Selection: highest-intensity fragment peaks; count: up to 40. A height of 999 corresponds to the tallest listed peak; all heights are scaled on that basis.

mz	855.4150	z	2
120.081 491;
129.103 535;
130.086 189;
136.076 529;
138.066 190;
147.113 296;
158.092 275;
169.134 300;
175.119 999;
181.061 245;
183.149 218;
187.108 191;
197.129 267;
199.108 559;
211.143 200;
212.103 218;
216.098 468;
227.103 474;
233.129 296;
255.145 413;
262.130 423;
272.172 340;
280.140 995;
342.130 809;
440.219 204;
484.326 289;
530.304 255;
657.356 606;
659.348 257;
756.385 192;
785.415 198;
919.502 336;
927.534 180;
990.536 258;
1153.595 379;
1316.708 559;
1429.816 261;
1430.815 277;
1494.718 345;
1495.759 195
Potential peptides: {"SQPEDYAFIENALGR": 0.99}
Molecular formula: C75H112N20O26
Order not fixed by the main ion series: S1-Q2, P3-D5, F8-I9, N11-G14
Peak labels: {"Imm-F": 120.081, "Imm-Y": 136.076, "y1-NH3": 158.092, "y1": 175.119, "b2": 216.098, "internal PED": 342.130, "y5": 530.304, "y6": 659.348, "y8": 919.502, "y9": 990.536, "y10": 1153.595, "y13": 1494.718}

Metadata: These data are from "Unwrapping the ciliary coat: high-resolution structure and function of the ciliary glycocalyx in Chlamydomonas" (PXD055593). Sample source (organism): Chlamydomonas reinhardtii. The sample: strain: M32; genotype: wild type; material: isolated cilia. Digest: trypsin. Fragmentation: HCD; instrument: Q Exactive HF.